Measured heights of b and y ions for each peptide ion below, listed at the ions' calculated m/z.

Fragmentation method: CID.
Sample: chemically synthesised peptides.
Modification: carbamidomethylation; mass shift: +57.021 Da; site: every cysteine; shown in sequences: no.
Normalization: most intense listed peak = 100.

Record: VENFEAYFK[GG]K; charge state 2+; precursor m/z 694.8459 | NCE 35
229.118 13% [b2]
343.161 18% [b3]
389.251 26% [y2]
490.230 16% [b4]
523.769 7% [y7(2+)]
536.319 65% [y3]
580.790 70% [y8(2+)]
619.272 16% [b5]
621.793 1% [b9(2+)]
645.312 17% [y9(2+)]
699.382 34% [y4]
770.420 100% [y5]
853.373 9% [b7]
899.462 90% [y6]
1000.441 6% [b8]
1046.531 35% [y7]
1160.573 45% [y8]
1242.579 17% [b9]
1289.616 2% [y9]

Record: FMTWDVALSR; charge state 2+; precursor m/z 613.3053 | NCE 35
262.151 10% [y2]
279.116 18% [b2]
375.235 12% [y3]
380.164 14% [b3]
446.272 24% [y4]
474.251 16% [y8(2+)]
539.771 4% [y9(2+)]
545.341 14% [y5]
566.243 4% [b4]
660.367 33% [y6]
681.270 6% [b5]
780.339 6% [b6]
846.447 33% [y7]
851.376 6% [b7]
947.495 100% [y8]
964.460 8% [b8]
1078.535 2% [y9]

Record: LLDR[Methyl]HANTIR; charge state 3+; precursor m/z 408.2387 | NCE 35
175.119 4% [y1]
227.175 4% [b2]
287.669 3% [y5(2+)]
288.203 6% [y2]
325.193 17% [b5(2+)]
342.202 5% [b3]
356.198 4% [y6(2+)]
360.711 20% [b6(2+)]
389.251 16% [y3]
417.733 3% [b7(2+)]
441.257 29% [y7(2+)]
468.257 4% [b8(2+)]
498.770 100% [y8(2+)]
503.294 19% [y4]
512.319 2% [b4]
524.799 1% [b9(2+)]
555.312 58% [y9(2+)]
574.331 12% [y5]
649.378 8% [b5]
711.390 1% [y6]

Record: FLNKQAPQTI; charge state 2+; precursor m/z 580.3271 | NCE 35
233.150 21% [y2]
261.160 9% [b2]
316.182 3% [b5(2+)]
361.208 2% [y3]
375.203 4% [b3]
393.229 3% [y7(2+)]
450.251 5% [y8(2+)]
458.261 91% [y4]
464.256 4% [b8(2+)]
503.298 8% [b4]
506.793 27% [y9(2+)]
514.780 49% [b9(2+)]
529.298 12% [y5]
631.356 12% [b5]
657.357 4% [y6]
702.393 100% [b6]
785.452 5% [y7]
799.446 3% [b7]
899.495 28% [y8]
927.505 21% [b8]
1028.552 2% [b9]

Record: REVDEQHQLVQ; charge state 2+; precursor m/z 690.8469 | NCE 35
246.145 2% [y2]
447.707 3% [b7(2+)]
487.287 2% [y4]
500.246 10% [b4]
511.736 31% [b8(2+)]
568.278 70% [b9(2+)]
617.812 100% [b10(2+)]
624.346 3% [y5]
629.289 4% [b5]
752.405 1% [y6]
757.348 5% [b6]
881.448 3% [y7]
894.406 7% [b7]
1022.465 5% [b8]
1135.549 4% [b9]
1234.617 1% [b10]

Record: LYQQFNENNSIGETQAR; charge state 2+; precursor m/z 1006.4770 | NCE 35
374.215 5% [y3]
405.213 3% [b3]
475.262 25% [y4]
533.272 4% [b4]
604.305 10% [y5]
661.326 100% [y6]
680.340 10% [b5]
774.410 19% [y7]
794.383 6% [b6]
804.374 5% [y14(2+)]
861.442 23% [y8]
868.403 27% [y15(2+)]
923.426 10% [b7]
949.935 4% [y16(2+)]
975.485 18% [y9]
1037.469 5% [b8]
1089.528 24% [y10]
1151.512 9% [b9]
1218.571 17% [y11]
1238.544 8% [b10]
1332.614 30% [y12]
1351.628 22% [b11]
1408.649 3% [b12]
1479.682 17% [y13]
1537.692 11% [b13]
1607.741 9% [y14]
1638.740 2% [b14]
1766.798 4% [b15]
1837.835 3% [b16]

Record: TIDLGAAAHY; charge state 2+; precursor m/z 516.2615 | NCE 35
182.081 4% [y1]
215.139 29% [b2]
295.140 1% [y6(2+)]
319.140 5% [y2]
330.166 21% [b3]
390.177 7% [y3]
409.196 1% [y8(2+)]
425.725 9% [b9(2+)]
443.250 19% [b4]
461.214 14% [y4]
500.271 7% [b5]
532.251 9% [y5]
571.309 6% [b6]
589.273 48% [y6]
642.346 4% [b7]
702.357 12% [y7]
713.383 3% [b8]
817.384 100% [y8]
850.442 7% [b9]

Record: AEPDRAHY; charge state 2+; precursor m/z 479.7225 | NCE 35
182.081 1% [y1]
201.087 8% [b2]
298.140 3% [b3]
319.140 1% [y2]
379.683 100% [y6(2+)]
389.186 20% [b7(2+)]
444.204 1% [y7(2+)]
546.278 2% [y4]
640.305 1% [b6]
758.358 25% [y6]
777.364 2% [b7]

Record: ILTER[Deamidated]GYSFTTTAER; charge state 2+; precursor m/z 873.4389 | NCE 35
304.162 4% [y2]
328.223 3% [b3]
375.199 9% [y3]
457.266 6% [b4]
476.246 14% [y4]
577.294 19% [y5]
614.351 8% [b5]
645.310 6% [y11(2+)]
671.372 2% [b6]
678.342 32% [y6]
686.343 1% [b12(2+)]
709.831 3% [y12(2+)]
760.355 32% [y13(2+)]
816.897 13% [y14(2+)]
825.410 29% [y7]
834.436 8% [b7]
912.442 67% [y8]
921.468 3% [b8]
1068.536 5% [b9]
1075.505 26% [y9]
1132.527 100% [y10]
1169.584 3% [b10]
1270.631 2% [b11]
1289.612 18% [y11]
1371.679 2% [b12]
1418.655 4% [y12]
1442.716 2% [b13]
1519.702 5% [y13]
1571.759 3% [b14]

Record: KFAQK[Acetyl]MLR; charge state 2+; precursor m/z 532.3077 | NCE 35
175.119 6% [y1]
276.171 7% [b2]
288.203 5% [y2]
347.208 3% [b3]
359.207 2% [y5(2+)]
388.710 2% [b6(2+)]
394.726 10% [y6(2+)]
419.243 8% [y3]
468.260 8% [y7(2+)]
475.266 4% [b4]
589.349 13% [y4]
645.372 3% [b5]
717.408 21% [y5]
776.412 5% [b6]
788.445 84% [y6]
889.496 12% [b7]
935.513 100% [y7]

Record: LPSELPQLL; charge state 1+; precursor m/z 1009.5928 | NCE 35
373.245 1% [y3]
427.219 15% [b4]
470.297 100% [y4]
540.303 39% [b5]
583.381 14% [y5]
637.356 3% [b6]
712.424 2% [y6]
765.414 34% [b7]
799.456 1% [y7]
878.498 74% [b8]
896.509 11% [y8]

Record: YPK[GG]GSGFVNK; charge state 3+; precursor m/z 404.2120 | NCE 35
147.113 6% [y1]
180.616 6% [y3(2+)]
252.134 6% [b3(2+)]
254.150 22% [y4(2+)]
261.156 31% [y2]
280.645 3% [b4(2+)]
282.661 16% [y5(2+)]
324.161 13% [b5(2+)]
326.177 9% [y6(2+)]
352.672 7% [b6(2+)]
354.687 3% [y7(2+)]
360.224 100% [y3]
426.206 15% [b7(2+)]
475.756 45% [y8(2+)]
503.261 4% [b3]
507.293 27% [y4]
524.283 55% [y9(2+)]
532.762 7% [b9(2+)]
560.283 7% [b4]
564.314 34% [y5]
647.315 14% [b5]
651.346 3% [y6]
704.336 8% [b6]
708.367 5% [y7]
851.405 6% [b7]
950.505 1% [y8]

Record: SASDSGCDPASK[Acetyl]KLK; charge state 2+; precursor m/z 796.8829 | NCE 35
260.197 2% [y2]
361.135 1% [b4]
388.292 4% [y3]
407.263 1% [y7(2+)]
448.167 2% [b5]
505.189 2% [b6]
544.792 1% [y9(2+)]
558.397 4% [y4]
573.303 2% [y10(2+)]
616.819 30% [y11(2+)]
645.429 7% [y5]
665.220 4% [b7]
667.288 5% [b13(2+)]
674.332 7% [y12(2+)]
716.466 2% [y6]
717.848 21% [y13(2+)]
723.830 3% [b14(2+)]
753.367 3% [y14(2+)]
780.246 43% [b8]
813.519 100% [y7]
928.546 10% [y8]
948.336 2% [b10]
1035.368 2% [b11]
1088.577 6% [y9]
1145.598 10% [y10]
1205.474 3% [b12]
1232.630 5% [y11]
1333.569 2% [b13]
1347.657 2% [y12]
1434.689 1% [y13]
1446.653 4% [b14]

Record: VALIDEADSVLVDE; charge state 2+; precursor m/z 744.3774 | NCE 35
263.087 34% [y2]
284.197 1% [b3]
362.156 9% [y3]
397.281 2% [b4]
475.240 26% [y4]
512.308 2% [b5]
574.308 4% [y5]
641.350 4% [b6]
661.340 9% [y6]
712.388 9% [b7]
776.367 6% [y7]
827.415 8% [b8]
847.404 4% [y8]
914.447 5% [b9]
976.447 2% [y9]
1013.515 43% [b10]
1091.474 4% [y10]
1126.599 27% [b11]
1204.558 1% [y11]
1225.667 100% [b12]
1340.694 7% [b13]